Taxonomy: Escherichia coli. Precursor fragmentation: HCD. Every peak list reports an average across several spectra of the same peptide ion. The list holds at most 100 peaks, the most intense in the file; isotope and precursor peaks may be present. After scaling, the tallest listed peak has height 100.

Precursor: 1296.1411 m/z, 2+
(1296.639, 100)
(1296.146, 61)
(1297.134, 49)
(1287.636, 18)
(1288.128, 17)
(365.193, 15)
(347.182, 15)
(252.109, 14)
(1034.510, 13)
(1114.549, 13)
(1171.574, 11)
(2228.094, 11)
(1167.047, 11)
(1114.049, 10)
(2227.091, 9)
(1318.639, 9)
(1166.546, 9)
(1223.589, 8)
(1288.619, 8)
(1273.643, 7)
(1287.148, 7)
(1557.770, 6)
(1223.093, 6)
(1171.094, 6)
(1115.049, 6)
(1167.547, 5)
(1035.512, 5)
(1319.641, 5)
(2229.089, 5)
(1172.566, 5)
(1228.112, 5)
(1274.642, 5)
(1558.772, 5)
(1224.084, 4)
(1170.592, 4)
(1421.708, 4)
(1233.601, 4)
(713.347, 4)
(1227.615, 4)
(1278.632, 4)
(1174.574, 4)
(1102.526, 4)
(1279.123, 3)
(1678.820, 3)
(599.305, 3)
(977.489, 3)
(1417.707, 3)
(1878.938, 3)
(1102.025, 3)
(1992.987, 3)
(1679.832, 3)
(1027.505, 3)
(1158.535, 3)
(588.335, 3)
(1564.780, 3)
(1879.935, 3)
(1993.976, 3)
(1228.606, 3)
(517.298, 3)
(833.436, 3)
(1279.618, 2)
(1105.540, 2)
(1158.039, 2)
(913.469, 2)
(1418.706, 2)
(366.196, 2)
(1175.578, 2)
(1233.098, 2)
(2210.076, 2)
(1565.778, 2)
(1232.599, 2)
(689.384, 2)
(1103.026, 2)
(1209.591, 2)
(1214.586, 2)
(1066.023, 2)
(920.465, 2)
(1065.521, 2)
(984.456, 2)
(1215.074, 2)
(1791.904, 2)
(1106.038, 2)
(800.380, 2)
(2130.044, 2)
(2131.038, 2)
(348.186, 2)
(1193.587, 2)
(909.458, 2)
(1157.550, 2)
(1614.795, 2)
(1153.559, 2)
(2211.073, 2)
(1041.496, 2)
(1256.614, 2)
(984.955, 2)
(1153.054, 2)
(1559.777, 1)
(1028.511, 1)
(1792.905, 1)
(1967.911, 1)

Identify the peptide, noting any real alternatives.
HNLPHNSLNFVFHGGSGSTAQEIK
Match confidence: 0.99
Other possibilities: none

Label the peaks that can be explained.
252.109 = b2 | 347.182 = b3-H2O | 348.186 = b3-H2O+i | 365.193 = b3 | 366.196 = b3+i | 517.298 = y4 | 588.335 = y5 | 599.305 = b5 | 689.384 = y6 | 713.347 = b6 | 800.380 = b7 | 833.436 = y8 | 913.469 = b8 | 920.465 = y9 | 977.489 = y10 | 1027.505 = b9 | 1028.511 = b9+i | 1034.510 = y11 | 1035.512 = y11+i | 1065.521 = y20^2 | 1066.023 = y20^2+i | 1102.025 = b21^2 | 1102.526 = b21^2+i | 1103.026 = b21^2+2i | 1105.540 = y21-NH3^2 | 1106.038 = y21-NH3^2+i | 1114.049 = y21^2 | 1114.549 = y21^2+i | 1115.049 = y21^2+2i | 1157.550 = b10-NH3 | 1166.546 = b22^2 | 1167.047 = b22^2+i | 1167.547 = b22^2+2i | 1170.592 = y22^2 | 1171.094 = y22^2+i | 1171.574 = y12 | 1172.566 = y12+i | 1174.574 = b10 | 1175.578 = b10+i | 1214.586 = b23-NH3^2 | 1215.074 = b23-NH3^2+i | 1223.093 = b23^2 | 1223.589 = b23^2+i | 1224.084 = b23^2+2i | 1227.615 = y23^2 | 1228.112 = y23^2+i | 1228.606 = y23^2+2i | 1256.614 = b11-NH3 | 1273.643 = b11 | 1274.642 = b11+i | 1287.636 = p-NH3^2 | 1288.128 = p-NH3^2+i | 1288.619 = p-NH3^2+2i | 1296.146 = p^2 | 1296.639 = p^2+i | 1297.134 = p^2+2i | 1318.639 = y13 | 1319.641 = y13+i | 1417.707 = y14 | 1418.706 = y14+i | 1557.770 = b13 | 1558.772 = b13+i | 1559.777 = b13+2i | 1564.780 = y15 | 1565.778 = y15+i | 1614.795 = b14 | 1678.820 = y16 | 1679.832 = y16+i | 1791.904 = y17 | 1792.905 = y17+i | 1878.938 = y18 | 1879.935 = y18+i | 1992.987 = y19 | 1993.976 = y19+i | 2130.044 = y20 | 2131.038 = y20+i | 2210.076 = y21-NH3 | 2211.073 = y21-NH3+i | 2227.091 = y21 | 2228.094 = y21+i | 2229.089 = y21+2i

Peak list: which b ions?
b2, b3, b5, b6, b7, b8, b9, b10, b11, b13, b14, b21, b22 and b23.